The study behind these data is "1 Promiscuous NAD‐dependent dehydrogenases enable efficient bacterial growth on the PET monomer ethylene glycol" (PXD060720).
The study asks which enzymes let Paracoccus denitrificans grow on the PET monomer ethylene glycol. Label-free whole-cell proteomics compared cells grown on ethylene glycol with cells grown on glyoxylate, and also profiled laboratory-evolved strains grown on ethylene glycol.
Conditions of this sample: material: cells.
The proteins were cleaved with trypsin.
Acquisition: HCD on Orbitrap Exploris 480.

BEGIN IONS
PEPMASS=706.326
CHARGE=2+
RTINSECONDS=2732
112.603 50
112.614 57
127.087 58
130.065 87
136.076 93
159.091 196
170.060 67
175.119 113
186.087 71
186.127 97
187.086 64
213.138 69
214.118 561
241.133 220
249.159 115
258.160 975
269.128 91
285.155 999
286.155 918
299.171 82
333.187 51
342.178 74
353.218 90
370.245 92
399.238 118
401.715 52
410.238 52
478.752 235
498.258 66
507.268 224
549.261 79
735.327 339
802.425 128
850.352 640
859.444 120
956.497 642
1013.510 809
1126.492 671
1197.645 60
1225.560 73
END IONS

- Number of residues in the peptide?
  Residue count: 12.

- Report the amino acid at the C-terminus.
  The residue is arginine (R).

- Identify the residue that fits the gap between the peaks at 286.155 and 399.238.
  Subtraction gives 113.083, which matches the residue mass of leucine or isoleucine (L/I) (113.084).

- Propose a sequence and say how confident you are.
  WVIYN[+0.9840]GESEASR (firm)

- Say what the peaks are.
  136.08 Y immonium
159.09 W immonium
175.12 y1
258.16 a2
286.16 b2
333.19 y3
399.24 b3
549.26 y5
735.33 y7
850.35 y8
1126.49 y10
1225.56 y11

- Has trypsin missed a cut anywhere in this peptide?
  Missed cleavages: none.